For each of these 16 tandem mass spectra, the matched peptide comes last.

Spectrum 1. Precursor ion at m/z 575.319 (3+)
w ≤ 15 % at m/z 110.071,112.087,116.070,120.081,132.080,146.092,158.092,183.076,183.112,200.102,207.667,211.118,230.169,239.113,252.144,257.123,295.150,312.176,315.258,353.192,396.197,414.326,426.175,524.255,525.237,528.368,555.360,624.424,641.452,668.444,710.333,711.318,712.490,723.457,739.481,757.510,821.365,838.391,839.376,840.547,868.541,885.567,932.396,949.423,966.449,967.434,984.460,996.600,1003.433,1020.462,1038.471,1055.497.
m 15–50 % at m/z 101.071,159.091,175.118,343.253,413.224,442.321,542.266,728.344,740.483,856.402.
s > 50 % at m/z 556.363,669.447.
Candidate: [+229.1629]-LVNLAQQWETHR
Estimated confidence: 0.99
Competing matches: n/a
Mods: a TMT 6/10/11-plex tag on the N-terminus
Observed mass: 1722.935 Da
Fragment ions: b3 at 556.363, b4 at 669.447, y5 at 728.344, y1 at 175.118, b5 at 740.483, imm(Q) at 101.071, b2 at 442.321, imm(W) at 159.091, y4 at 542.266, y3 at 413.224, y6 at 856.402, b1 at 343.253, y7 at 984.460, a4 at 641.452, imm(H) at 110.071, y7-NH3 at 967.434, y6-NH3 at 839.376, y2 at 312.176, y6-H2O at 838.391, tag ion at 230.169, b6 at 868.541, internal TH at 239.113, y7-H2O at 966.449, internal AQ at 200.102, y4-H2O at 524.255, y5-NH3 at 711.318, a3 at 528.368, y2-NH3 at 295.150, a1 at 315.258, y3-NH3 at 396.197, y8 at 1055.497, b7 at 996.600, y1-NH3 at 158.092, internal QQ at 257.123, a5 at 712.490, imm(R-NH3) at 112.087, internal TH-CO at 211.118, a6 at 840.547, y8-NH3 at 1038.471, y4-NH3 at 525.237, a2 at 414.326, b5-NH3 at 723.457, y5-H2O at 710.333

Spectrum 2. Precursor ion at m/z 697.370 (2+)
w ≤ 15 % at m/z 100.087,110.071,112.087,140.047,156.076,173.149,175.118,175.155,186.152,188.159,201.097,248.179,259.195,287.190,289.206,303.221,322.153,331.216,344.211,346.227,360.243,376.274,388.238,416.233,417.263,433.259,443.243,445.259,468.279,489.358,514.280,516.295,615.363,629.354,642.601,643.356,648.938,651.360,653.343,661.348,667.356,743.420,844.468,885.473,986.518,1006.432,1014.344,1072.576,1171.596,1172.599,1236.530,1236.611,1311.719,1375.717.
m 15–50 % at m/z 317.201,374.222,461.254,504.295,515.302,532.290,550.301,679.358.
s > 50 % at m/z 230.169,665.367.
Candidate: [+229.1629]-NTAVQTIDM[+15.9949]R
Estimated confidence: 0.90
Competing matches: n/a
Mods: a TMT 6/10/11-plex tag on the N-terminus and oxidation on M9
Observed mass: 1392.725 Da
Fragment ions: tag ion at 230.169, precursor-CH4SO++ at 665.367, b8 at 1072.576, b2 at 445.259, y1 at 175.118, y2 at 322.153, b4 at 615.363, b3 at 516.295, b5 at 743.420, b1 at 344.211, b6 at 844.468, a2 at 417.263, imm(R-NH3) at 112.087, y9-CH4SO at 986.518, y8-CH4SO at 885.473

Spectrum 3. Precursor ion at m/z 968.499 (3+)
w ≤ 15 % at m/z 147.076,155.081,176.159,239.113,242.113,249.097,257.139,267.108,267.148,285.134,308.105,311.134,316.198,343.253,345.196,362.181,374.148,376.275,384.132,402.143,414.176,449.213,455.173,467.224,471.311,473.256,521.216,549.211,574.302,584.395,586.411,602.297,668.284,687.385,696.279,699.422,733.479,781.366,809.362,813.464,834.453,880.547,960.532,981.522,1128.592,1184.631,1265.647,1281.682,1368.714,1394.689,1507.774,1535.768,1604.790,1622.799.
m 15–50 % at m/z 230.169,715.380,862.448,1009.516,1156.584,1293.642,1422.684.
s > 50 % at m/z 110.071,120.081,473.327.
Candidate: [+229.1629]-DQELFFFHELSPGSC[+57.0215]FFLPK[+229.1629]
Estimated confidence: 0.99
Competing matches: n/a
Mods: a TMT 6/10/11-plex tag on the N-terminus, carbamidomethylation on C15 and a TMT 6/10/11-plex tag on K20
Observed mass: 2902.475 Da
Fragment ions: y2 at 473.327, imm(H) at 110.071, imm(F) at 120.081, b9 at 1422.684, b5 at 862.448, b6 at 1009.516, b7 at 1156.584, b8 at 1293.642, b4 at 715.380, tag ion at 230.169, y3 at 586.411, y1 at 376.275, y9 at 1281.682, b3 at 602.297, internal HE at 267.108, b11-H2O at 1604.790, a8 at 1265.647, y4 at 733.479, b10 at 1535.768, a9 at 1394.689, b1 at 345.196, internal FH at 285.134, b11 at 1622.799, internal FHE at 414.176, internal HE-CO at 239.113, a7 at 1128.592, internal FH-CO at 257.139, y5 at 880.547, internal PGSC[+57.0215] at 402.143, internal SPG at 242.113, internal HE-H2O at 249.097, y10 at 1368.714, internal PGSC[+57.0215]FF at 696.279, internal C[+57.0215]FF at 455.173, a6 at 981.522, b2 at 473.256, internal PGSC[+57.0215]F at 549.211, internal C[+57.0215]F at 308.105, a5 at 834.453, internal PG at 155.081, internal HELS at 467.224, a4 at 687.385, a3 at 574.302, y8 at 1184.631, a10 at 1507.774

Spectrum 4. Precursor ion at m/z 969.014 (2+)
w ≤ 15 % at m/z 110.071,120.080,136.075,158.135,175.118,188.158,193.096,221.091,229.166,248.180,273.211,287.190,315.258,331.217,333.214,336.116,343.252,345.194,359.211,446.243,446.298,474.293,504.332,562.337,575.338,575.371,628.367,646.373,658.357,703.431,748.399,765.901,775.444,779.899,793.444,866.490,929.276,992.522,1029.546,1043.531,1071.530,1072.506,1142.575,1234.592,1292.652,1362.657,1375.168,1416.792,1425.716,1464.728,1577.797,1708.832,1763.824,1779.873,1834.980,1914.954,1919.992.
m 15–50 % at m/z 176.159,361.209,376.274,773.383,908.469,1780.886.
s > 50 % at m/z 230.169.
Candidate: [+229.1629]-MLTAFDYYQAQK[+229.1629]
Estimated confidence: 0.99
Competing matches: n/a
Mods: a TMT 6/10/11-plex tag on the N-terminus and a TMT 6/10/11-plex tag on K12
Observed mass: 1936.013 Da
Fragment ions: tag ion at 230.169, y1 at 376.274, b1 at 361.209, b6 at 908.469, b2 at 474.293, y2 at 504.332, a1 at 333.214, y6 at 1029.546, imm(Y) at 136.075, b3 at 575.338, y4 at 703.431, y3 at 575.371, b4 at 646.373, y11-H2O++ at 779.899, b9 at 1362.657, b7 at 1071.530, y5 at 866.490, a2 at 446.298, b5 at 793.444, b4-H2O at 628.367, b8 at 1234.592, imm(F) at 120.080, a7 at 1043.531

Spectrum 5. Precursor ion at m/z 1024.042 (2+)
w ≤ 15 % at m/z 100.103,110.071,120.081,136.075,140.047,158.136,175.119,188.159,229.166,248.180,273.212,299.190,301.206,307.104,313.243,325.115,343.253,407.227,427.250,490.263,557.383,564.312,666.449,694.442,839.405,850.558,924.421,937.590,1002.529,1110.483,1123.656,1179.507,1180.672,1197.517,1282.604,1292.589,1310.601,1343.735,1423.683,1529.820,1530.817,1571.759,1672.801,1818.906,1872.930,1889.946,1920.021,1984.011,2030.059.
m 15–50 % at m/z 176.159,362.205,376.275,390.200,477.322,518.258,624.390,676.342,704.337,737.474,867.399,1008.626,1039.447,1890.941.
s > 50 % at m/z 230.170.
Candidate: [+229.1629]-C[+57.0215]QWYGDASLIFTK[+229.1629]
Estimated confidence: 0.99
Competing matches: n/a
Mods: a TMT 6/10/11-plex tag on the N-terminus, carbamidomethylation on C1 and a TMT 6/10/11-plex tag on K13
Observed mass: 2046.069 Da
Fragment ions: tag ion at 230.170, b2 at 518.258, y3 at 624.390, y1 at 376.275, b1 at 390.200, y2 at 477.322, b6 at 1039.447, b3 at 704.337, a3 at 676.342, b4 at 867.399, a1 at 362.205, y4 at 737.474, y7 at 1008.626, b8 at 1197.517, a2 at 490.263, y9 at 1180.672, b9 at 1310.601, b7 at 1110.483, y6 at 937.590, a4 at 839.405, imm(F) at 120.081, b10 at 1423.683, y10 at 1343.735, imm(Y) at 136.075, y5 at 850.558, b5 at 924.421, b8-H2O at 1179.507, b9-H2O at 1292.589, a9 at 1282.604, y8 at 1123.656, y11 at 1529.820

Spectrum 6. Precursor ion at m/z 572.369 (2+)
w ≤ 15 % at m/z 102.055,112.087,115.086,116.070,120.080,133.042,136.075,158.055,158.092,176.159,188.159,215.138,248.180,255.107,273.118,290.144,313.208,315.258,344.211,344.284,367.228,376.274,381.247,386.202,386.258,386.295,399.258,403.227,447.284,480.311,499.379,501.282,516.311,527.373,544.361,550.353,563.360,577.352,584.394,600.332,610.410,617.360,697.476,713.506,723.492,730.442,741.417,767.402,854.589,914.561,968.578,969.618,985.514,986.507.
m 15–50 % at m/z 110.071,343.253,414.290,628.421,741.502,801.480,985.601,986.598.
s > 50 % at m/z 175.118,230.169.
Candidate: [+229.1629]-LAITLIDR
Estimated confidence: 0.99
Competing matches: n/a
Mods: a TMT 6/10/11-plex tag on the N-terminus
Observed mass: 1142.723 Da
Fragment ions: y1 at 175.118, tag ion at 230.169, b4 at 628.421, b2 at 414.290, b1 at 343.253, b5 at 741.502, y7 at 801.480, b3 at 527.373, b7 at 969.618, a1 at 315.258, y2-NH3 at 273.118, y1-NH3 at 158.092, b4-H2O at 610.410, imm(R-NH3) at 112.087, b5-H2O at 723.492, y5 at 617.360, b6 at 854.589, y6 at 730.442, y3-NH3 at 386.202, y2 at 290.144, precursor-H2O++ at 563.360, internal IT at 215.138, a3 at 499.379, internal AITL at 399.258, a2 at 386.295, y3 at 403.227, y5-NH3 at 600.332, y4 at 516.311, a5 at 713.506

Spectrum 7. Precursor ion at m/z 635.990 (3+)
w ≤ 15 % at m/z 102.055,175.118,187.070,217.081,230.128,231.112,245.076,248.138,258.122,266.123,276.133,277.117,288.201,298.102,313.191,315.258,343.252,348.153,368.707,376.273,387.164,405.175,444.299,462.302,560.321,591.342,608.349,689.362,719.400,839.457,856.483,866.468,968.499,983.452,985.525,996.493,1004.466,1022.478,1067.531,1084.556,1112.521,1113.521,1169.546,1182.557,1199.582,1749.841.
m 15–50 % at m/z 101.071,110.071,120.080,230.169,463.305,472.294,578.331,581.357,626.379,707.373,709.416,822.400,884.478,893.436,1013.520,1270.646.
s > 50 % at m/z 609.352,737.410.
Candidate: [+229.1629]-LEHQFEADEDSK[+229.1629]
Estimated confidence: 0.99
Competing matches: n/a
Mods: a TMT 6/10/11-plex tag on the N-terminus and a TMT 6/10/11-plex tag on K12
Observed mass: 1904.948 Da
Fragment ions: b4 at 737.410, b3 at 609.352, y2 at 463.305, imm(Q) at 101.071, b2 at 472.294, tag ion at 230.169, imm(H) at 110.071, a4 at 709.416, y3 at 578.331, y6 at 893.436, b6 at 1013.520, b5 at 884.478, y5 at 822.400, imm(F) at 120.080, y4 at 707.373, a3 at 581.357, y1 at 376.273, a5 at 856.483, y7 at 1022.478, b6-NH3 at 996.493, y4-H2O at 689.362, b8 at 1199.582, internal FE at 277.117, b1 at 343.252, y8 at 1169.546, imm(E) at 102.055, a6 at 985.525, internal QF-CO at 248.138, b8-NH3 at 1182.557, a2 at 444.299, b7 at 1084.556, y7-H2O at 1004.466, internal DE at 245.076, a1 at 315.258, b7-NH3 at 1067.531, internal QF at 276.133, b4-H2O at 719.400, b5-H2O at 866.468, internal FEA at 348.153, internal AD at 187.070, internal DE-CO at 217.081, internal QFE-H2O at 387.164, b3-H2O at 591.342, internal QFE at 405.175, internal HQ at 266.123, y3-H2O at 560.321

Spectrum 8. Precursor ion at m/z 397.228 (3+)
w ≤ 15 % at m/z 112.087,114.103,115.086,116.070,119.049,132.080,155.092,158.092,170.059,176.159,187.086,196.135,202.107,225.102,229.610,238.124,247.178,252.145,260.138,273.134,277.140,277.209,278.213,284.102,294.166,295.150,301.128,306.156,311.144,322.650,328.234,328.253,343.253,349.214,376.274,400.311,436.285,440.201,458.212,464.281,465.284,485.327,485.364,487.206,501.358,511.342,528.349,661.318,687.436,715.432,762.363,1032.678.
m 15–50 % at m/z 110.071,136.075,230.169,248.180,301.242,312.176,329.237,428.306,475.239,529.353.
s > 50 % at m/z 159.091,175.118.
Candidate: [+229.1629]-VVTWYHR
Estimated confidence: 0.99
Competing matches: n/a
Mods: a TMT 6/10/11-plex tag on the N-terminus
Observed mass: 1188.662 Da
Fragment ions: imm(W) at 159.091, y1 at 175.118, b2 at 428.306, y3 at 475.239, b1 at 329.237, imm(Y) at 136.075, b3 at 529.353, y2 at 312.176, imm(H) at 110.071, tag ion at 230.169, a1 at 301.242, y4 at 661.318, internal YH at 301.128, b3-H2O at 511.342, y2-NH3 at 295.150, a2 at 400.311, y1-NH3 at 158.092, y4-NH3++ at 322.650, y3-NH3 at 458.212, a3 at 501.358, y5 at 762.363, imm(R-NH3) at 112.087, y3++ at 238.124, b4 at 715.432, y2-H2O at 294.166, a4 at 687.436, internal YH-CO at 273.134, y3-NH3++ at 229.610, internal WYH at 487.206

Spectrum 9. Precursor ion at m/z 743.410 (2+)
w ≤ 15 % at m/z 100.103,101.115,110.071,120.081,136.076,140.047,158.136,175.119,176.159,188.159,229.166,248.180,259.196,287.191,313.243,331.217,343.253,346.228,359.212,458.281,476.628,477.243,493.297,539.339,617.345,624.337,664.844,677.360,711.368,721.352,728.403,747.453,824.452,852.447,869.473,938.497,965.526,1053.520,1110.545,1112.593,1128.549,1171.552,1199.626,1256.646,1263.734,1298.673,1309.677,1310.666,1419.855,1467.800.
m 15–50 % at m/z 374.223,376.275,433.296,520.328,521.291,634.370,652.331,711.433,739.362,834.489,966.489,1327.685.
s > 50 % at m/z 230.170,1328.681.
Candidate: [+229.1629]-GSFMSLNSGK[+229.1629]
Estimated confidence: 0.99
Competing matches: n/a
Mods: a TMT 6/10/11-plex tag on the N-terminus and a TMT 6/10/11-plex tag on K10
Observed mass: 1484.805 Da
Fragment ions: tag ion at 230.170, y4 at 634.370, b3 at 521.291, b5 at 739.362, y6 at 834.489, b4 at 652.331, y1 at 376.275, y3 at 520.328, y2 at 433.296, b2 at 374.223, b7 at 966.489, b6 at 852.447, y7 at 965.526, y5 at 747.453, b1 at 287.191, a3 at 493.297, a4 at 624.337, a2 at 346.228, y8 at 1112.593, b8 at 1053.520, y9 at 1199.626, a5 at 711.368, a6 at 824.452, a1 at 259.196, y4-NH3 at 617.345, b9 at 1110.545, b5-H2O at 721.352, imm(F) at 120.081, a7 at 938.497

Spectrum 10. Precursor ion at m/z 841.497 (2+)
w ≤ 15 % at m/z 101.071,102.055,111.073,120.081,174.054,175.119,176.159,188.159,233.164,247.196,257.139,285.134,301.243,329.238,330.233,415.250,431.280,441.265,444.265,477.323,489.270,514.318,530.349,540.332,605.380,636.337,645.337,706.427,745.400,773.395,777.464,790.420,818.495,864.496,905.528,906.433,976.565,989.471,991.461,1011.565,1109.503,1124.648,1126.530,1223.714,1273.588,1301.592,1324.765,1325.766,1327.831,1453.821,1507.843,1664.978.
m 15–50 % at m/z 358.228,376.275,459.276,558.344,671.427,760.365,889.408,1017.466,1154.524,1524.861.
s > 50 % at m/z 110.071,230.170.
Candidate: [+229.1629]-QTVLFSATQTK[+229.1629]
Estimated confidence: 0.99
Competing matches: n/a
Mods: a TMT 6/10/11-plex tag on the N-terminus and a TMT 6/10/11-plex tag on K11
Observed mass: 1680.979 Da
Fragment ions: tag ion at 230.170, b3 at 558.344, b1 at 358.228, b2 at 459.276, b4 at 671.427, y1 at 376.275, y6 at 864.496, y2 at 477.323, a1 at 330.233, y7 at 1011.565, b5 at 818.495, y4 at 706.427, y8 at 1124.648, y5 at 777.464, y3 at 605.380, a3 at 530.349, imm(F) at 120.081, b6 at 905.528, imm(Q) at 101.071, a2 at 431.280, b3-H2O at 540.332, y10 at 1324.765, b7 at 976.565, b2-H2O at 441.265, y9 at 1223.714

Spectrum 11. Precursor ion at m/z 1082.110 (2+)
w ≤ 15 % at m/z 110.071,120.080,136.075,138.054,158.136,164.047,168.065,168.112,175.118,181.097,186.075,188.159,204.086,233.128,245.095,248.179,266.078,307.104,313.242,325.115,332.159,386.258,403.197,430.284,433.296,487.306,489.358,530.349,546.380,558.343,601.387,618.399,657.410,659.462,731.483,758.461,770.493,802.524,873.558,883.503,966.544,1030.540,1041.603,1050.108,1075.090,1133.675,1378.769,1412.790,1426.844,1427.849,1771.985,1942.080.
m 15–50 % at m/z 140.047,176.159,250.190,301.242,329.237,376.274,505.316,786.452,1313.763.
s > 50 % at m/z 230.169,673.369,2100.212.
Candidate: [+229.1629]-VTGADIPM[+15.9949]PYAALLEK[+229.1629]
Estimated confidence: 0.99
Competing matches: n/a
Mods: a TMT 6/10/11-plex tag on the N-terminus, oxidation on M8 and a TMT 6/10/11-plex tag on K16
Observed mass: 2162.205 Da
Fragment ions: b5 at 673.369, tag ion at 230.169, y1 at 376.274, b6 at 786.452, b1 at 329.237, y10-CH4SO at 1313.763, y2 at 505.316, a1 at 301.242, y3 at 618.399, y8 at 1133.675, y4 at 731.483, b4 at 558.343, precursor-CH4SO++ at 1050.108, b2 at 430.284, b3 at 487.306, a6 at 758.461, y5 at 802.524, imm(Y) at 136.075, y6 at 873.558, internal PYA at 332.159, y11-CH4SO at 1426.844, b8 at 1030.540, a4 at 530.349, b8-CH4SO at 966.544, b7 at 883.503, internal PYAA at 403.197

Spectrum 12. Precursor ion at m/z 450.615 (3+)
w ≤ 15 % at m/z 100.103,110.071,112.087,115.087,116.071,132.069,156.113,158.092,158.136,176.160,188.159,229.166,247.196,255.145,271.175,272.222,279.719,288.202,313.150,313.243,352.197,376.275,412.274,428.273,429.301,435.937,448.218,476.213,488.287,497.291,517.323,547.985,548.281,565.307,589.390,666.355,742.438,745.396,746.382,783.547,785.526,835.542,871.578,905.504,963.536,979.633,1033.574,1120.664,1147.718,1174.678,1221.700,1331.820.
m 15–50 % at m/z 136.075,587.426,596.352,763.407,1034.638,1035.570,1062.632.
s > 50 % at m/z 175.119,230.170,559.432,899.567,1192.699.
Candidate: [+229.1629]-K[+229.1629]PTNYLR
Estimated confidence: 0.99
Competing matches: n/a
Mods: a TMT 6/10/11-plex tag on the N-terminus and a TMT 6/10/11-plex tag on K1
Observed mass: 1348.823 Da
Fragment ions: tag ion at 230.170, a1 at 559.432, y1 at 175.119, b4 at 899.567, a5 at 1034.638, y6 at 763.407, b1 at 587.426, imm(Y) at 136.075, b5 at 1062.632, y1-NH3 at 158.092, a4 at 871.578, imm(R-NH3) at 112.087, b3 at 785.526, y6-NH3 at 746.382, y2-NH3 at 271.175, internal PTN at 313.150, y5 at 666.355, internal PTNY at 476.213, y4 at 565.307, y4-NH3 at 548.281, y2 at 288.202, y6-H2O at 745.396

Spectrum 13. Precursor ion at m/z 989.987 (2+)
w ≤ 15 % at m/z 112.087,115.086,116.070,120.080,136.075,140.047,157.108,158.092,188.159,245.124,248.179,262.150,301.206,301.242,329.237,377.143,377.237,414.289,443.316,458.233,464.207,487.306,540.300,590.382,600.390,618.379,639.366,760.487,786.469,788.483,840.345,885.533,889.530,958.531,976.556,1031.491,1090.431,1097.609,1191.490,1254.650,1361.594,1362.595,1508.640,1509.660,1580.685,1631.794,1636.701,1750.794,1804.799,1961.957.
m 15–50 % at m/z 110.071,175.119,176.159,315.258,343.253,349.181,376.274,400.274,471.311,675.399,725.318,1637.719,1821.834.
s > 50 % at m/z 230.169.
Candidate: [+229.1629]-LGAFGITSYDFNDSSR
Estimated confidence: 0.99
Competing matches: n/a
Mods: a TMT 6/10/11-plex tag on the N-terminus
Observed mass: 1977.959 Da
Fragment ions: tag ion at 230.169, y3 at 349.181, y6 at 725.318, y1 at 175.119, b1 at 343.253, b3 at 471.311, a1 at 315.258, b5 at 675.399, b2 at 400.274, imm(F) at 120.080, a3 at 443.316, b4 at 618.379, b10 at 1254.650, b6 at 788.483, imm(Y) at 136.075, y1-NH3 at 158.092, imm(R-NH3) at 112.087, y2 at 262.150, a6 at 760.487, b7 at 889.530, y10 at 1191.490, a4 at 590.382, y12 at 1361.594, y7 at 840.345, internal DFN at 377.143, y9 at 1090.431, y2-NH3 at 245.124, y4 at 464.207, b8 at 976.556, y1-H2O at 157.108

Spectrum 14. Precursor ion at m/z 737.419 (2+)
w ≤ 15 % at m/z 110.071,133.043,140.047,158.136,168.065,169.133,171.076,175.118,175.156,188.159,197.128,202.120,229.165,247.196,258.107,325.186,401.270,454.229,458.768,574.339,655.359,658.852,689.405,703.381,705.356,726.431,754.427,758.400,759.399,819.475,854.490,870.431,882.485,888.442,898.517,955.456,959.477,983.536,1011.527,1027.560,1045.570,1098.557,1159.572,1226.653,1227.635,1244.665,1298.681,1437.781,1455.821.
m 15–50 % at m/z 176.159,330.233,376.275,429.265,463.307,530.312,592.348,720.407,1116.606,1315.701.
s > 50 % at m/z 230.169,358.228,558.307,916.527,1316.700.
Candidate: [+229.1629]-QAEPVQESK[+229.1629]
Estimated confidence: 0.99
Competing matches: n/a
Mods: a TMT 6/10/11-plex tag on the N-terminus and a TMT 6/10/11-plex tag on K9
Observed mass: 1472.823 Da
Fragment ions: y6 at 916.527, tag ion at 230.169, b3 at 558.307, b1 at 358.228, b2 at 429.265, y2 at 463.307, y8 at 1116.606, y4 at 720.407, a3 at 530.312, a1 at 330.233, y3 at 592.348, y1 at 376.275, b7 at 1011.527, y7 at 1045.570, b5 at 754.427, b6 at 882.485, a2 at 401.270, b4 at 655.359, a5 at 726.431, y5 at 819.475, y7-H2O at 1027.560, y4-NH3 at 703.381, b8 at 1098.557, internal PVQ at 325.186, internal PV-CO at 169.133, y6-H2O at 898.517, internal EPVQ at 454.229, y6++ at 458.768, internal PV at 197.128, a7 at 983.536, internal QE at 258.107, a6 at 854.490, y3-H2O at 574.339

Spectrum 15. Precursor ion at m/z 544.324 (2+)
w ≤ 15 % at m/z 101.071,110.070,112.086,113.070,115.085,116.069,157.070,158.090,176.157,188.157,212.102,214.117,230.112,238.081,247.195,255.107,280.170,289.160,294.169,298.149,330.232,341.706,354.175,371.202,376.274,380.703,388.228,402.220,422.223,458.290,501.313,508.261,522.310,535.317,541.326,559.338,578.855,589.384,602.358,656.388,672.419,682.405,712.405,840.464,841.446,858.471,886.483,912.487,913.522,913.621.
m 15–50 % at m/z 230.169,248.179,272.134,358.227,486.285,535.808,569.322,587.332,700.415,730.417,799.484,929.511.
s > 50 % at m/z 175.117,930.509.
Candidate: [+229.1629]-QQTIVNR
Estimated confidence: 0.99
Competing matches: n/a
Mods: a TMT 6/10/11-plex tag on the N-terminus
Observed mass: 1086.633 Da
Fragment ions: y1 at 175.117, tag ion at 230.169, b3 at 587.332, b4 at 700.415, precursor-NH3++ at 535.808, b1 at 358.227, b5 at 799.484, y2-NH3 at 272.134, y6 at 730.417, b3-H2O at 569.322, b2 at 486.285, imm(R-NH3) at 112.086, a1 at 330.232, y1-NH3 at 158.090, y5 at 602.358, precursor-H2O++ at 535.317, a4 at 672.419, b6 at 913.522, b4-H2O at 682.405, y2 at 289.160, y3 at 388.228, y3-NH3 at 371.202, y4 at 501.313, a3 at 559.338, internal QT-H2O at 212.102, internal VN at 214.117, internal QT at 230.112, a2 at 458.290, imm(Q) at 101.071, y6-H2O at 712.405

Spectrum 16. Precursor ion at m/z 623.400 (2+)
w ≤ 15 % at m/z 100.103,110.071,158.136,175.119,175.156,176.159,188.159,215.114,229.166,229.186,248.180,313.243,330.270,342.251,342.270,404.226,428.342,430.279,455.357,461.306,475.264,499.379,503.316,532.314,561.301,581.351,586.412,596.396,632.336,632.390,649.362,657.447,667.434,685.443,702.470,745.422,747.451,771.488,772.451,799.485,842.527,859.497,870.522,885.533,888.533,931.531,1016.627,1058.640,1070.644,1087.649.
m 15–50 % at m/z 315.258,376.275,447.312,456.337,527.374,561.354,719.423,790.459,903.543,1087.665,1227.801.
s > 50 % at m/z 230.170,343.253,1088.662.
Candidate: [+229.1629]-LIASANAK[+229.1629]
Estimated confidence: 0.99
Competing matches: n/a
Mods: a TMT 6/10/11-plex tag on the N-terminus and a TMT 6/10/11-plex tag on K8
Observed mass: 1244.785 Da
Fragment ions: tag ion at 230.170, b1 at 343.253, y6 at 790.459, b2 at 456.337, y7 at 903.543, a1 at 315.258, y5 at 719.423, b3 at 527.374, y1 at 376.275, y3 at 561.354, y2 at 447.312, b6 at 799.485, y4 at 632.390, a2 at 428.342, b5 at 685.443, b7 at 870.522, b5-H2O at 667.434, a3 at 499.379, a5 at 657.447, a6 at 771.488, b4-H2O at 596.396, a7 at 842.527, y7-H2O at 885.533, y6-H2O at 772.451

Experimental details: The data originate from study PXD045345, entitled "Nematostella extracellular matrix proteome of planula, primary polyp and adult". Species: Nematostella vectensis. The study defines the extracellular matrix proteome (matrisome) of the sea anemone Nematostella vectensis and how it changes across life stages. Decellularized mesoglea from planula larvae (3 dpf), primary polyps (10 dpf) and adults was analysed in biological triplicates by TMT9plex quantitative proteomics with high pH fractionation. Proteolysis: trypsin. Instrument for these spectra: Q Exactive.